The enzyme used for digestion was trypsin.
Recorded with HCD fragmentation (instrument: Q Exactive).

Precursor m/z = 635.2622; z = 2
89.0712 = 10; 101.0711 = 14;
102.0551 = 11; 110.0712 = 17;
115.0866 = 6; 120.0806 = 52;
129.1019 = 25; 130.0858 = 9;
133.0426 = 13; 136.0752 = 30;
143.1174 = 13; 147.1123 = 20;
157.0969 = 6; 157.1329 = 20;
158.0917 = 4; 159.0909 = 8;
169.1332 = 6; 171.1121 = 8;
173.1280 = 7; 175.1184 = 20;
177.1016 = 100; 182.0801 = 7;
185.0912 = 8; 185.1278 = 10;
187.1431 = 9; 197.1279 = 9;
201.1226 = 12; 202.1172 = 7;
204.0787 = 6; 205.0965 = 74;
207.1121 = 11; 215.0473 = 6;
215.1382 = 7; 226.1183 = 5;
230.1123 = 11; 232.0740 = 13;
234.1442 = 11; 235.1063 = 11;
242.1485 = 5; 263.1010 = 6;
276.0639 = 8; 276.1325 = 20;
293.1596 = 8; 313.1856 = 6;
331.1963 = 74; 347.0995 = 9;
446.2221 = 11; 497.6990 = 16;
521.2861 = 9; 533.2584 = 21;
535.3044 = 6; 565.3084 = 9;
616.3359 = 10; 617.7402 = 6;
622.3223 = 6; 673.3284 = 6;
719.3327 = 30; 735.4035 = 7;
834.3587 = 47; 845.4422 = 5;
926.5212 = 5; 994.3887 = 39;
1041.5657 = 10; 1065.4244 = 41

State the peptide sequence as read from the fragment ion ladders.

A precursor at m/z 635.2622 with charge 2+ means a neutral mass of 1268.510 Da.

The y ions, taken from the C-terminus, build up from water plus a proton (19.018):
y1 147.1123: +128.0945 = K
y2 234.1442: +87.0319 = S
y3 331.1963: +97.0521 = P
y4 446.2221: +115.0258 = D
y5 533.2584: +87.0363 = S
y6 719.3327: +186.0743 = W
y7 834.3587: +115.0260 = D
y8 994.3887: +160.0300 = C(+57.02)
y9 1065.4244: +71.0357 = A
Subtracting the last y ion from MH+: 204.09 = a mass that would fit F + G

b series, N-terminal residue first, counted from a proton (1.007):
b2 205.0965: +204.0892 = a mass that would fit F + G
b3 276.1325: +71.0360 = A

Partial sequence: [204.0892 Da]AC[Carbamidomethyl]DWSDPSK.

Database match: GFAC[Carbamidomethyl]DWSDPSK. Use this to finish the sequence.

204.0892 = GF (calculated 204.090)
The peptide's calculated mass is 1268.513 Da.

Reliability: 99%
Matched peaks: 120.0806 Imm-F; 129.1019 y1-H2O; 130.0858 y1-NH3; 133.0426 Imm-C(cam); 147.1123 y1; 157.0969 internal PS-CO; 159.0909 Imm-W; 177.1016 a2; 185.0912 internal PS; 204.0787 internal AC[Carbamidomethyl]-CO; 205.0965 b2; 232.0740 internal AC[Carbamidomethyl]; 234.1442 y2; 276.0639 internal C[Carbamidomethyl]D; 276.1325 b3; 313.1856 y3-H2O; 331.1963 y3; 347.0995 internal AC[Carbamidomethyl]D; 446.2221 y4; 497.6990 y8²⁺; 533.2584 y5; 719.3327 y6; 834.3587 y7; 994.3887 y8; 1065.4244 y9